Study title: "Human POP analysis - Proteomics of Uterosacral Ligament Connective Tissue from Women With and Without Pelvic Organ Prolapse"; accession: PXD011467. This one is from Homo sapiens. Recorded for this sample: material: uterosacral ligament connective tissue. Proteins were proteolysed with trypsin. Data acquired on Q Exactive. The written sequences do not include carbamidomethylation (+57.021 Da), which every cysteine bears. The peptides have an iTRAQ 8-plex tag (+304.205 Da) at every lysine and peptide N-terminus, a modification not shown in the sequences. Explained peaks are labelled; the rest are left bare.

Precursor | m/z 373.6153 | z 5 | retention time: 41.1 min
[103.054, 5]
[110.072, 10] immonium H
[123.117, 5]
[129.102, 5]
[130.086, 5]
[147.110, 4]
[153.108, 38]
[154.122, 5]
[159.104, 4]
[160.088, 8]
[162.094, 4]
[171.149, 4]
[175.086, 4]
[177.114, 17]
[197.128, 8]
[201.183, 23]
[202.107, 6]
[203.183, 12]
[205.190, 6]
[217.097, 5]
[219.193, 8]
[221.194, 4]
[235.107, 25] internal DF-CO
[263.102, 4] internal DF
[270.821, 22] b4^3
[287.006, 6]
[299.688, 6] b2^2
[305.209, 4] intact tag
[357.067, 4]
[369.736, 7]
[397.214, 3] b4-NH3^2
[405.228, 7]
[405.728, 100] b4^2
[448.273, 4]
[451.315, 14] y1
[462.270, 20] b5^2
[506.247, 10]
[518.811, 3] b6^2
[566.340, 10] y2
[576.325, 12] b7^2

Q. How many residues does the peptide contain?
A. 10 residues long.

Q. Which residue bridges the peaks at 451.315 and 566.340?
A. Gap of 115.025 observed, consistent with residue mass 115.027 for aspartate (D).

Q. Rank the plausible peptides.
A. HRPDLIDFDK
Match confidence: 99%